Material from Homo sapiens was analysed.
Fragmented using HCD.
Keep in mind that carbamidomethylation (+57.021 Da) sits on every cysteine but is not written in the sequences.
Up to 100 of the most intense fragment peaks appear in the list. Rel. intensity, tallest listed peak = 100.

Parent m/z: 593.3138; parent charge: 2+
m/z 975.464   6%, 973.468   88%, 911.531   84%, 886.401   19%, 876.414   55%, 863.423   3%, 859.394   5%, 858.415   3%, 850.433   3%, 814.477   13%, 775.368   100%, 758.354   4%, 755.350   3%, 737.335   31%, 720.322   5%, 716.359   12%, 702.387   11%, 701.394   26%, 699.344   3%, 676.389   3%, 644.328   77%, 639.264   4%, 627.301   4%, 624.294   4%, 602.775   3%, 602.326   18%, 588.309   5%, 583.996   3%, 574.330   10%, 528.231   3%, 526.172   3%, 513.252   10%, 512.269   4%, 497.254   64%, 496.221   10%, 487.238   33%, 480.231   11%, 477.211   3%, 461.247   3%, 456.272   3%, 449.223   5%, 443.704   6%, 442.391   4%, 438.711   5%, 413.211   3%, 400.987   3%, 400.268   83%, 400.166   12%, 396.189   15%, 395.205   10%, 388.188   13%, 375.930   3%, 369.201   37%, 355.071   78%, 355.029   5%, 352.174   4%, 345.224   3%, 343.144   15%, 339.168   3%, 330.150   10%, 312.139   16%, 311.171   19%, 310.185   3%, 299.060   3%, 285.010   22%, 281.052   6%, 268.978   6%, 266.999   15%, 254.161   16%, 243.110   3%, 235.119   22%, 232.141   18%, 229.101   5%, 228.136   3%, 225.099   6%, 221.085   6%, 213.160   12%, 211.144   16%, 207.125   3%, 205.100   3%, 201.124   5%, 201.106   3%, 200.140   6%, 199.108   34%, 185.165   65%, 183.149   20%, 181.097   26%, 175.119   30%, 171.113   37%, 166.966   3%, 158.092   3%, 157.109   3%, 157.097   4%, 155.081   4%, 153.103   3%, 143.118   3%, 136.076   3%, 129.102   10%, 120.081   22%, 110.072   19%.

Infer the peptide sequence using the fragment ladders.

The uncharged mass of the precursor at m/z 593.3138 (2+) is 1184.613 Da.

y ions: C-terminus first, starting mass water plus a proton (19.018):
y1 175.119: +156.101 = R
y2 232.141: +57.022 = G
y3 369.201: +137.060 = H
y4 497.254: +128.053 = Q
y5 644.328: +147.074 = F
y6 775.368: +131.040 = M
y7 876.414: +101.046 = T
y8 973.468: +97.054 = P
From the end of the y ladder to the whole peptide (MH+): 212.15 = a gap consistent with L/I + V

Reading, N- to C-terminus: <gap 212.15>PTMFQHGR (unresolved stretches are given as masses).

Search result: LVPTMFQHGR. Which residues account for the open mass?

212.15: LV, 212.152 by calculation
Its calculated mass is 1184.612 Da, and the precursor gives 1184.613.

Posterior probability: 0.99
Peak annotations: y1 (175.119) | y2 (232.141) | y3 (369.201) | y4 (497.254) | y5 (644.328) | y6 (775.368) | y6++ (388.188) | y7 (876.414) | y7++ (438.711) | y8 (973.468) | y8++ (487.238) | b2 (213.160) | y1-H2O (157.109) | y1-NH3 (158.092) | y3-NH3 (352.174) | y4-NH3 (480.231) | y5-NH3 (627.301) | y7-NH3 (859.394) | a2 (185.165) | int PT-CO (171.113) | int PT-H2O (181.097) | int PT (199.108) | int PTM-H2O (312.139) | int PTM (330.150) | H immonium (110.072) | F immonium (120.081)